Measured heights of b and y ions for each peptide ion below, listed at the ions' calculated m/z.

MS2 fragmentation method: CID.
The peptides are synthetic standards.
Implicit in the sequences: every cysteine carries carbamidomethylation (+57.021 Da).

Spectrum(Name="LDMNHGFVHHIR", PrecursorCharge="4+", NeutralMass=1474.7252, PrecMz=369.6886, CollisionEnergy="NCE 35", data=[
    (914.419, 1, "b8"),
    (668.282, 1, "b6"),
    (661.389, 1, "y5"),
    (624.314, 1, "y10(2+)"),
    (611.261, 1, "b5"),
    (594.772, 1, "b10(2+)"),
    (562.321, 3, "y4"),
    (558.794, 16, "y9(2+)"),
    (526.243, 18, "b9(2+)"),
    (501.773, 21, "y8(2+)"),
    (454.888, 999, "y11(3+)"),
    (434.545, 10, "b11(3+)"),
    (433.243, 33, "y7(2+)"),
    (425.262, 12, "y3"),
    (416.545, 332, "y10(3+)"),
    (408.179, 2, "b7(2+)"),
    (404.732, 12, "y6(2+)"),
    (396.850, 6, "b10(3+)"),
    (372.865, 2, "y9(3+)"),
    (360.159, 21, "b3"),
    (351.164, 21, "b9(3+)"),
    (334.851, 11, "y8(3+)"),
    (331.198, 6, "y5(2+)"),
    (306.134, 13, "b5(2+)"),
    (289.165, 3, "y7(3+)"),
    (288.203, 10, "y2"),
    (281.664, 10, "y4(2+)"),
    (270.157, 1, "y6(3+)"),
    (229.118, 42, "b2"),
    (221.135, 1, "y5(3+)"),
    (213.135, 37, "y3(2+)"),
    (188.112, 1, "y4(3+)"),
    (175.119, 5, "y1"),
    (142.425, 1, "y3(3+)")
])

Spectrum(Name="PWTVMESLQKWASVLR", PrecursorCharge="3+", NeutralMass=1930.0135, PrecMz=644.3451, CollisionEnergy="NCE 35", data=[
    (1643.825, 1, "b14"),
    (1544.757, 1, "b13"),
    (1447.773, 1, "y12"),
    (1386.688, 1, "b11"),
    (1316.732, 2, "y11"),
    (1200.608, 15, "b10"),
    (1187.690, 4, "y10"),
    (1100.657, 3, "y9"),
    (1072.513, 18, "b9"),
    (987.573, 11, "y8"),
    (944.455, 5, "b8"),
    (917.488, 208, "y15(2+)"),
    (878.958, 11, "b15(2+)"),
    (859.515, 43, "y7"),
    (831.371, 20, "b7"),
    (824.448, 999, "y14(2+)"),
    (822.416, 6, "b14(2+)"),
    (773.924, 166, "y13(2+)"),
    (744.339, 30, "b6"),
    (731.420, 132, "y6"),
    (729.366, 24, "b12(2+)"),
    (724.390, 178, "y12(2+)"),
    (693.847, 15, "b11(2+)"),
    (658.870, 36, "y11(2+)"),
    (615.296, 20, "b5"),
    (594.348, 97, "y10(2+)"),
    (545.341, 95, "y5"),
    (494.290, 9, "y8(2+)"),
    (484.255, 13, "b4"),
    (474.303, 67, "y4"),
    (430.261, 21, "y7(2+)"),
    (387.271, 11, "y3"),
    (385.187, 25, "b3"),
    (366.214, 15, "y6(2+)"),
    (288.203, 11, "y2"),
    (284.139, 84, "b2"),
    (194.139, 1, "y3(2+)"),
    (175.119, 1, "y1")
])

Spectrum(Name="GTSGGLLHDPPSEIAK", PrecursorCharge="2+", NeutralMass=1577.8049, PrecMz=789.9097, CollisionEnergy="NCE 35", data=[
    (1432.707, 45, "b15"),
    (1420.743, 3, "y14"),
    (1361.670, 53, "b14"),
    (1333.711, 5, "y13"),
    (1276.690, 4, "y12"),
    (1248.585, 37, "b13"),
    (1219.668, 5, "y11"),
    (1119.543, 7, "b12"),
    (1106.584, 95, "y10"),
    (1032.511, 4, "b11"),
    (993.500, 173, "y9"),
    (935.458, 12, "b10"),
    (856.441, 97, "y8"),
    (838.405, 731, "b9"),
    (761.399, 5, "y15(2+)"),
    (741.414, 999, "y7"),
    (723.378, 168, "b8"),
    (716.857, 17, "b15(2+)"),
    (710.875, 57, "y14(2+)"),
    (681.338, 13, "b14(2+)"),
    (667.359, 40, "y13(2+)"),
    (644.361, 26, "y6"),
    (638.848, 21, "y12(2+)"),
    (624.796, 15, "b13(2+)"),
    (610.338, 10, "y11(2+)"),
    (586.320, 17, "b7"),
    (560.275, 2, "b12(2+)"),
    (553.796, 13, "y10(2+)"),
    (547.309, 8, "y5"),
    (516.759, 3, "b11(2+)"),
    (497.254, 12, "y9(2+)"),
    (473.235, 7, "b6"),
    (468.233, 2, "b10(2+)"),
    (460.277, 7, "y4"),
    (362.193, 1, "b8(2+)"),
    (360.151, 1, "b5"),
    (331.234, 14, "y3"),
    (303.130, 1, "b4"),
    (246.108, 1, "b3")
])

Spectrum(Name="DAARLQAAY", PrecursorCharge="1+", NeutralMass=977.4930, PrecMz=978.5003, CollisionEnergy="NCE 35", data=[
    (863.473, 999, "y8"),
    (797.426, 112, "b8"),
    (792.436, 37, "y7"),
    (726.389, 34, "b7"),
    (721.399, 18, "y6"),
    (655.352, 27, "b6"),
    (565.298, 6, "y5"),
    (527.294, 21, "b5"),
    (452.214, 13, "y4"),
    (414.210, 41, "b4"),
    (324.155, 3, "y3")
])

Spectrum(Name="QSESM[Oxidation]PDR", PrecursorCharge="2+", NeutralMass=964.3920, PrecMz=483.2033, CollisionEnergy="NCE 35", data=[
    (837.341, 16, "y7"),
    (791.288, 21, "b7"),
    (750.309, 51, "y6"),
    (676.261, 6, "b6"),
    (621.266, 92, "y5"),
    (579.208, 26, "b5"),
    (534.234, 80, "y4"),
    (432.173, 13, "b4"),
    (419.174, 9, "y7(2+)"),
    (387.199, 999, "y3"),
    (375.658, 21, "y6(2+)"),
    (345.140, 15, "b3"),
    (311.137, 31, "y5(2+)"),
    (290.146, 12, "y2"),
    (216.098, 26, "b2"),
    (175.119, 47, "y1")
])

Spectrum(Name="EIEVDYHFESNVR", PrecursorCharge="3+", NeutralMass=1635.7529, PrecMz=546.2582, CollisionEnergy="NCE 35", data=[
    (1051.496, 1, "y8"),
    (888.432, 1, "y7"),
    (886.394, 1, "b7"),
    (754.362, 1, "y12(2+)"),
    (751.373, 3, "y6"),
    (749.335, 1, "b6"),
    (697.820, 163, "y11(2+)"),
    (682.294, 3, "b11(2+)"),
    (633.299, 236, "y10(2+)"),
    (625.272, 2, "b10(2+)"),
    (604.305, 3, "y5"),
    (586.272, 14, "b5"),
    (583.765, 999, "y9(2+)"),
    (526.251, 184, "y8(2+)"),
    (517.235, 3, "b8(2+)"),
    (475.262, 17, "y4"),
    (471.245, 2, "b4"),
    (444.720, 32, "y7(2+)"),
    (443.701, 1, "b7(2+)"),
    (388.230, 3, "y3"),
    (376.190, 4, "y6(2+)"),
    (372.177, 3, "b3"),
    (274.187, 1, "y2"),
    (243.134, 6, "b2"),
    (238.135, 2, "y4(2+)"),
    (194.619, 1, "y3(2+)"),
    (175.119, 2, "y1")
])